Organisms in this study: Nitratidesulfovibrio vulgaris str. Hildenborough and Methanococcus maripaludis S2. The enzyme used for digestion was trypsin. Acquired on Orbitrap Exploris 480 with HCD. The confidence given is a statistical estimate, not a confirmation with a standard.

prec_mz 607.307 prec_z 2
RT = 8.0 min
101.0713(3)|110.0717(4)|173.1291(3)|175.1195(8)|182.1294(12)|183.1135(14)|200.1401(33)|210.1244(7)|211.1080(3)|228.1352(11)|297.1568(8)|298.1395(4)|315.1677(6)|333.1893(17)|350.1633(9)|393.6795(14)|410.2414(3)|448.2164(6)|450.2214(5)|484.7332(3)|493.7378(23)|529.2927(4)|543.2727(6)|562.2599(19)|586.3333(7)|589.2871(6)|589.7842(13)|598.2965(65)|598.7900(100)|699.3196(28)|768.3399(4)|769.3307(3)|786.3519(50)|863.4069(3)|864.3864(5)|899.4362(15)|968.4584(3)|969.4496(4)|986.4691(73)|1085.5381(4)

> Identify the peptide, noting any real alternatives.
QVSLSHNDSAR
Confidence: 0.90
Close rivals: n/a

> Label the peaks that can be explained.
101.0713 [a1], 110.0717 [imm(H)], 175.1195 [y1], 200.1401 [a2], 210.1244 [b2-H2O], 211.1080 [b2-NH3], 228.1352 [b2], 297.1568 [b3-H2O], 298.1395 [b3-NH3], 315.1677 [b3], 333.1893 [y3], 350.1633 [y6²⁺], 393.6795 [y7²⁺], 410.2414 [b4-H2O], 448.2164 [y4], 450.2214 [y8²⁺], 493.7378 [y9²⁺], 543.2727 [y10²⁺], 562.2599 [y5], 598.2965 [prec-H2O²⁺], 598.7900 [prec-NH3²⁺], 699.3196 [y6], 768.3399 [y7-H2O], 769.3307 [y7-NH3], 786.3519 [y7], 863.4069 [b8-H2O], 864.3864 [b8-NH3], 899.4362 [y8], 969.4496 [y9-NH3], 986.4691 [y9], 1085.5381 [y10]

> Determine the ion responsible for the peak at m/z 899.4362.
mz=899.4362; ion=y8; description=the last 8 residues (LSHNDSAR), charge 1+

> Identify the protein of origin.
Phosphoribosylformylglycinamidine synthase I (purQ, Q72BL3, Nitratidesulfovibrio vulgaris), residues 127 to 137.